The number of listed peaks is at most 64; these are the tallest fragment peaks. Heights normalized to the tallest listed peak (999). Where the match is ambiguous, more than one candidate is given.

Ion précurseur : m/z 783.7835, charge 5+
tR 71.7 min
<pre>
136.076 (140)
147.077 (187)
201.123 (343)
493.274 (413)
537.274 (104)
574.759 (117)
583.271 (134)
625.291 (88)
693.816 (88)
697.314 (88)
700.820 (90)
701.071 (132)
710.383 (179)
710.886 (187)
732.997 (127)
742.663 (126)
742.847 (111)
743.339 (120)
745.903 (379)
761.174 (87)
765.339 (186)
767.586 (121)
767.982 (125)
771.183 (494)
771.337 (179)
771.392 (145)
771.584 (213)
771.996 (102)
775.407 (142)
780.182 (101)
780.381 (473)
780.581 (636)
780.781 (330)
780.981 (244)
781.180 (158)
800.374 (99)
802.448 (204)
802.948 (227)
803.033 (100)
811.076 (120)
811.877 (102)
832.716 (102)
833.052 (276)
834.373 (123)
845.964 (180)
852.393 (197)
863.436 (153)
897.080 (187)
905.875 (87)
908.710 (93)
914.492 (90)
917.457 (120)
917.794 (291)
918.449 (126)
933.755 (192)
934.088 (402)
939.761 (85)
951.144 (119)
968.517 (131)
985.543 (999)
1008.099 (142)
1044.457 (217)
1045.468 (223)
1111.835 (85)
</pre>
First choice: DM(ox)FRKNEEVYGVHSTYDHSLAGYTLPLQRKDTQ - good
Modifications: oxidation on M2; Backbone bonds with an ion: 11 of 32; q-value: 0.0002; Source protein: Ataxin-2-like protein (LOC113495904, A0A7E5VQT9); Residues: 181-213; Observed mass: 3913.881 Da
Fragment assignments: 147.077 = y1, 775.407 = y6, 985.543 = y8, 493.274 = y8^2, 710.383 = y12^2, 745.903 = y13^2, 802.448 = y14^2, 845.964 = y15^2, 914.492 = y16^2, 811.076 = y21^3, 917.457 = y24^3, 583.271 = b9^2, 742.847 = b12^2, 1044.457 = b17^2, 771.337 = b19^3, 832.716 = b21^3, 939.761 = b24^3, 968.517 = y8-NH3, 574.759 = b9-NH3^2, 780.182 = parent-H2O^5, 780.381 = parent-NH3^5, 136.076 = immonium Y, 710.886 = y12^2 isotope, 780.581 = parent-NH3^5 isotope, 780.781 = parent-NH3^5 2nd isotope, 780.981 = parent-NH3^5 3rd isotope, 802.948 = y14^2 isotope, 833.052 = b21^3 isotope, 917.794 = y24^3 isotope

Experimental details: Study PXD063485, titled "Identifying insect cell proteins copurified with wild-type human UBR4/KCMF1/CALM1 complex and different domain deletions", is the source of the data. Species sampled: Trichoplusia ni. Experimental condition: strain: High Five cells; material: purified recombinant human UBR4/KCMF1/CALM1 complex with copurified insect proteins; extract: HisTrap affinity and size-exclusion purification. Enzyme used for proteolysis: Asp-N. Fragmentation was carried out by HCD, with Orbitrap Exploris 480 as the instrument.